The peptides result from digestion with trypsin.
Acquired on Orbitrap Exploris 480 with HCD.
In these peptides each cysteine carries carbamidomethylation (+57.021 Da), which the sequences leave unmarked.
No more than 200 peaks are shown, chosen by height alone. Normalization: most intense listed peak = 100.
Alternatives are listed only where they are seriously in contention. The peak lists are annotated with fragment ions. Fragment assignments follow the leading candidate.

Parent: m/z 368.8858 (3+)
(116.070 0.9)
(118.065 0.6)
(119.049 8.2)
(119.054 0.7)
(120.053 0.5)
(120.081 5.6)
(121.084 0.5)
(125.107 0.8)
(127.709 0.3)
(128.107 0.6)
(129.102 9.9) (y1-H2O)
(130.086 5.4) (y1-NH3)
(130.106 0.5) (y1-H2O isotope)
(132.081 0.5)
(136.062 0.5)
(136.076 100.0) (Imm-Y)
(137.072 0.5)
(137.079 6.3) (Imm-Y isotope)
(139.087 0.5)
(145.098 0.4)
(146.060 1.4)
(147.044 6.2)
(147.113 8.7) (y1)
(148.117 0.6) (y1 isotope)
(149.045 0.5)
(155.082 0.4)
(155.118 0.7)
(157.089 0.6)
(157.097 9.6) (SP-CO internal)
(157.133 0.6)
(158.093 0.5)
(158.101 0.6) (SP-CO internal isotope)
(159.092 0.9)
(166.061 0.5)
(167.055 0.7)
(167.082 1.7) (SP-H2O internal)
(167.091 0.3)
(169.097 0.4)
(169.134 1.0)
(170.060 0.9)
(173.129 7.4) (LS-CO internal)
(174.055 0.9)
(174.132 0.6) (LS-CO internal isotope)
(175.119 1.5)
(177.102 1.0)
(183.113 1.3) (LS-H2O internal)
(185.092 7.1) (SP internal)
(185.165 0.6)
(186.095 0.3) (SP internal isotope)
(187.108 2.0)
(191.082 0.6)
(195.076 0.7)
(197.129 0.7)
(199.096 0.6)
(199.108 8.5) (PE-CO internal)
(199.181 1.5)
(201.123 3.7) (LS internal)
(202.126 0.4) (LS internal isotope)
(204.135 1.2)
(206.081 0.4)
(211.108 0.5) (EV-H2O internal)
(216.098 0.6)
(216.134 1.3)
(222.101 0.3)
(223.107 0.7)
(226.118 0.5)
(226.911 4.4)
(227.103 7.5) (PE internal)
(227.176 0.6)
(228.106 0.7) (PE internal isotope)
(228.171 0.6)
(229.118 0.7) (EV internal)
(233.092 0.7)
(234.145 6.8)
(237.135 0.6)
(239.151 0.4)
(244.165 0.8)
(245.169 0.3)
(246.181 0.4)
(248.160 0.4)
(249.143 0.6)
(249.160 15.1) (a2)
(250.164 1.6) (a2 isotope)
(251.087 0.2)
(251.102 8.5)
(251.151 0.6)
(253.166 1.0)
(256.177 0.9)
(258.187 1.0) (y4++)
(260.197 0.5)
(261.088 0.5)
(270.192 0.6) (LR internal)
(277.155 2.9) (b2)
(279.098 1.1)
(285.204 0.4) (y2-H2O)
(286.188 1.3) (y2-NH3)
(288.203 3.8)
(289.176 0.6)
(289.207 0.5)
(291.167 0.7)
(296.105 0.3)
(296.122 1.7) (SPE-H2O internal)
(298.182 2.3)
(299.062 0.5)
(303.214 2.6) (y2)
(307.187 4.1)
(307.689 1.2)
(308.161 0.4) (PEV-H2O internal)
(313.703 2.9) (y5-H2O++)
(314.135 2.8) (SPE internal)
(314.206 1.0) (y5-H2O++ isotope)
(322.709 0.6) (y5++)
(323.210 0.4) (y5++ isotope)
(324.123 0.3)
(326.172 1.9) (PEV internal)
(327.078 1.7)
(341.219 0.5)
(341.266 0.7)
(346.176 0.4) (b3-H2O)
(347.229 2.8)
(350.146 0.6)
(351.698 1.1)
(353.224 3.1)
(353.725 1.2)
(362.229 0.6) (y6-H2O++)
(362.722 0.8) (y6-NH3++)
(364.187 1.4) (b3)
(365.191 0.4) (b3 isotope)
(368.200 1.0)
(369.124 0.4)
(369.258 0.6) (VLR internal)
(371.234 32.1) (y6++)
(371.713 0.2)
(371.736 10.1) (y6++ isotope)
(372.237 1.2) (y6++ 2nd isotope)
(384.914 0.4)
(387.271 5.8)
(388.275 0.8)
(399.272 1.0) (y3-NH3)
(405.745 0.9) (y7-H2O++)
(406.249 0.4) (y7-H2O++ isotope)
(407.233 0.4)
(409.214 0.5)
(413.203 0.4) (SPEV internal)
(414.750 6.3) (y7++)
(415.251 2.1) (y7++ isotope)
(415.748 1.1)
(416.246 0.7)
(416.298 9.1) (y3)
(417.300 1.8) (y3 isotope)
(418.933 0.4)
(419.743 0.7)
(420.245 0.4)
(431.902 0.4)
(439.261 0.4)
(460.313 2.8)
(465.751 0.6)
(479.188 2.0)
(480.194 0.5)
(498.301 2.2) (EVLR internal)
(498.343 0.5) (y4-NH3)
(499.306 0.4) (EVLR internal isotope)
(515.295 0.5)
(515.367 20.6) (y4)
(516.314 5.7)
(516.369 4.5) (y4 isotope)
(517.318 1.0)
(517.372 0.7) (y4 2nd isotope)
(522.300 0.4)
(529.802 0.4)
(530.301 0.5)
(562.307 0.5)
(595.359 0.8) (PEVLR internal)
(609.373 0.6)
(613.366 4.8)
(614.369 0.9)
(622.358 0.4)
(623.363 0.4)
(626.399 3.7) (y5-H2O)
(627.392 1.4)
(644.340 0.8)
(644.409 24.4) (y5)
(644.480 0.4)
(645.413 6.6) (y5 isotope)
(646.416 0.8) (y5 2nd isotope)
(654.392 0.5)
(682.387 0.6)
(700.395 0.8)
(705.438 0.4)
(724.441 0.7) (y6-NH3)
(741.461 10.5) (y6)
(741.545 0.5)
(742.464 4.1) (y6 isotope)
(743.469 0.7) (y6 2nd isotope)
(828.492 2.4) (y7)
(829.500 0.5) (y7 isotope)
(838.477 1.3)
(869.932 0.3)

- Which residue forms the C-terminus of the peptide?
  Lysine [K].

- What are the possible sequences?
  YLSPEVLRK
Reliability: 0.99

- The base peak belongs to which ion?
  m/z 136.076 is labelled Imm-Y, which refers to the immonium ion of tyrosine.

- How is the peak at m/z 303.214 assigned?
  m/z: 303.214 | Ion: y2 | Description: the last 2 residues (RK), charge 1+